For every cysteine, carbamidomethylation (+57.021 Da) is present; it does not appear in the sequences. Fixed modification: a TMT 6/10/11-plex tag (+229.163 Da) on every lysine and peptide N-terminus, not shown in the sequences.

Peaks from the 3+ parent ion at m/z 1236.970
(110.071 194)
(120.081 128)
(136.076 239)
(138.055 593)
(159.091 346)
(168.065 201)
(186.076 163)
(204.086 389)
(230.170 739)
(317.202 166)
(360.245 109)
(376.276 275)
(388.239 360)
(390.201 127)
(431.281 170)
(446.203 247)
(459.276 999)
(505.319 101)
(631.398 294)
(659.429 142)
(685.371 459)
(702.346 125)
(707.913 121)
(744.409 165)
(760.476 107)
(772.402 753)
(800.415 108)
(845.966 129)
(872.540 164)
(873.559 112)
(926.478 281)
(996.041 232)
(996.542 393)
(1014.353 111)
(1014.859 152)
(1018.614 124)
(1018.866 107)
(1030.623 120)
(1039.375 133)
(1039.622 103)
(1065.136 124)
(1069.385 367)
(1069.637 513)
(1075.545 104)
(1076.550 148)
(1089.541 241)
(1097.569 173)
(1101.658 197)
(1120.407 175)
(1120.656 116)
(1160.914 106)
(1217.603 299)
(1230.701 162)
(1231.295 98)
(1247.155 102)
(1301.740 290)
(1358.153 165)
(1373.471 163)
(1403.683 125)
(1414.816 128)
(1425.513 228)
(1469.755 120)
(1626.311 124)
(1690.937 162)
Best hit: SAAPESPGYQWLSDGSGVFEIAEASGVRPGTK
Match confidence: near certain
Lower-ranked matches: none
Calculated mass: 3707.8837 Da | Matched intensity: 59% | Backbone bonds with an ion: 18 of 31 | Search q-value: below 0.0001 | Order not fixed by the main ion series: P4-E5, P7-G8, L12-D14, G15-V18, F19-E20, S25-R28, P29-T31
Fragment assignments: 120.081 [Imm-F], 136.076 [Imm-Y], 159.091 [Imm-W], 230.170 [whole tag], 317.202 [b1], 360.245 [a2], 376.276 [y1], 388.239 [b2], 390.201 [internal-FEI], 431.281 [a3], 446.203 [internal-PGYQ], 459.276 [b3], 631.398 [y4], 685.371 [b5], 707.913 [y12^2], 744.409 [a6], 772.402 [b6], 845.966 [y14^2], 926.478 [b8], 996.041 [y18^2], 996.542 [y18^2 13C], 1030.623 [y8], 1089.541 [b9], 1101.658 [y9], 1217.603 [b10], 1230.701 [y10], 1231.295 [parent-NH3^3], 1301.740 [y11], 1403.683 [b11], 1414.816 [y12], 1690.937 [y14]

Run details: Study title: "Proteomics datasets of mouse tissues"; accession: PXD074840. The biological material was derived from Mus musculus. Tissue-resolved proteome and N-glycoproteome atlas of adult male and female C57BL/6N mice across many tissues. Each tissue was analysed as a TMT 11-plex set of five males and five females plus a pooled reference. Experimental condition: strain: C57BL/6N; sex: male and female mixed in TMT set. Protease used: trypsin. The instrument was Orbitrap Exploris 240, and the fragmentation method was HCD.